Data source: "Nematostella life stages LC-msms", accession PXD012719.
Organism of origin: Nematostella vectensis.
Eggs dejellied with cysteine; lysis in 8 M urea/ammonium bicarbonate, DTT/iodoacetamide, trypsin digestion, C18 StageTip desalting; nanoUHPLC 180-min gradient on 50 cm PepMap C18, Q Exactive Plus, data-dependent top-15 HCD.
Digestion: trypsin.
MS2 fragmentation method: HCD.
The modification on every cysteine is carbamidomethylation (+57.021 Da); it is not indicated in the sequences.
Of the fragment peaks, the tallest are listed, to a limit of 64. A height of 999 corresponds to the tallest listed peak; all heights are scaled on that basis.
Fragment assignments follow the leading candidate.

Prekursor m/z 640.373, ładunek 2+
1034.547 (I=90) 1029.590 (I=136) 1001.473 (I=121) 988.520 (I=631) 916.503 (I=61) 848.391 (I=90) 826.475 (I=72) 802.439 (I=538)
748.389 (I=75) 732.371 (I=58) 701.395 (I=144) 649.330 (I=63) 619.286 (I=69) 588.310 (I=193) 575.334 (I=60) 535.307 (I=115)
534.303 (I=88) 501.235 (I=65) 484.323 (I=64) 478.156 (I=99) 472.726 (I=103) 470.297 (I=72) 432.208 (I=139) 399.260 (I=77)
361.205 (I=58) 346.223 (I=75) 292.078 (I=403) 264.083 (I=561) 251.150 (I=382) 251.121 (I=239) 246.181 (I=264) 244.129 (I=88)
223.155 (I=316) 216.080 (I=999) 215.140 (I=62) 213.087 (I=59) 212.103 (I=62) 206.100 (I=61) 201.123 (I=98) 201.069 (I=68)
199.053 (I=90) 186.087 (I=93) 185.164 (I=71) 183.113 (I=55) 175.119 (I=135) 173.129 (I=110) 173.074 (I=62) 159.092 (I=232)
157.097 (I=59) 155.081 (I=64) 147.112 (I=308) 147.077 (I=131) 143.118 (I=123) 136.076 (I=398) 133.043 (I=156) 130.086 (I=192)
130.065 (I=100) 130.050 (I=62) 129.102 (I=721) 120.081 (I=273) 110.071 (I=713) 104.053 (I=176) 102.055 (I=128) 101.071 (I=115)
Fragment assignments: 147.112 y1 +K, 246.181 y2 +V, 361.205 y3 +D, 575.334 y5 +TL, 916.503 y8 +NNI, 1029.590 y9 +L, 251.150 b2 +HL, 1034.547 b9, 129.102 y1-18, 130.086 y1-17, 346.223 b3-18, 223.155 a2, 110.071 imm. H
Proposed peptide: HLLNNITLDVK
Match confidence: secure
Bonds covered: 6 of 10
Protein's organism: Nematostella vectensis
Measured neutral mass: 1278.731 Da
Stretches of unproven order: H1-L2, N4-I6, T7-L8